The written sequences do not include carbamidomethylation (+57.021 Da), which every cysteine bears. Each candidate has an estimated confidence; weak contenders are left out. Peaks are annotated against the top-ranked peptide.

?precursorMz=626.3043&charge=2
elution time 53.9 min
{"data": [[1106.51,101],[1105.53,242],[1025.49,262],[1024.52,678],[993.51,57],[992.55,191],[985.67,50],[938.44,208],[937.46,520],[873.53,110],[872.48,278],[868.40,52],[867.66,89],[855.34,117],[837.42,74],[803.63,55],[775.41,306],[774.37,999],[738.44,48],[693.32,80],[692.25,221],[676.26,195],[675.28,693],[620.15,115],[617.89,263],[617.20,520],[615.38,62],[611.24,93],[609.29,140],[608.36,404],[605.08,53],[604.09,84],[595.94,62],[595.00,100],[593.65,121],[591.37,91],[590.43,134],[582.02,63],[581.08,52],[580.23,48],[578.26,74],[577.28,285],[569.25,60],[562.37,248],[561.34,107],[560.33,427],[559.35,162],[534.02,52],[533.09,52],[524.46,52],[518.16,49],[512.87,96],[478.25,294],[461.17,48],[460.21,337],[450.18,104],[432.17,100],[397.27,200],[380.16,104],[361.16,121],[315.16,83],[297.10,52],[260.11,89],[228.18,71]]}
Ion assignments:
| m/z | ion |
|---|---|
| 260.11 | y2 |
| 397.27 | y3 |
| 560.33 | y4 |
| 675.28 | y5 |
| 774.37 | y6 |
| 937.46 | y7 |
| 1024.52 | y8 |
| 512.87 | y8²⁺ |
| 562.37 | y9²⁺ |
| 228.18 | b3 |
| 315.16 | b4 |
| 478.25 | b5 |
| 577.28 | b6 |
| 692.25 | b7 |
| 855.34 | b8 |
| 992.55 | b9 |
| 1105.53 | b10 |
| 380.16 | y3-NH3 |
| 297.10 | b4-H2O |
| 559.35 | b6-H2O |
| 837.42 | b8-H2O |
| 460.21 | b5-H2O or y7-H2O²⁺ |
| 617.20 | p-H2O²⁺ |
| 561.34 | y4 13C |
| 578.26 | b6 13C |
| 676.26 | y5 13C |
| 693.32 | b7 13C |
| 775.41 | y6 13C |
| 938.44 | y7 13C |
| 993.51 | b9 13C |
| 1025.49 | y8 13C |
Rank 1: AGVSYVDYHIQ
Est. probability: 99%
PTMs: none
Monoisotopic mass: 1250.5932 Da
Mass error: +0.7 ppm
Share of listed intensity explained: 71%
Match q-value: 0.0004
From protein: Xaa-Pro dipeptidase (pepQ, Q8X8I1)
Protein positions: 290-300
Organism: Escherichia coli
Precursor neutral mass: 1250.594 Da
Stretches of unproven order: A1-G2

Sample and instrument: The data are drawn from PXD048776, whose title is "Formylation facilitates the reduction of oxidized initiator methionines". The origin of the sample is Escherichia coli. The sample: method: C18 nanoLC, Orbitrap Fusion Lumos, positive mode, DDA CID. Digestion protease: trypsin. MS2 fragmentation method: CID. Fragment tolerance: 0.5 m/z.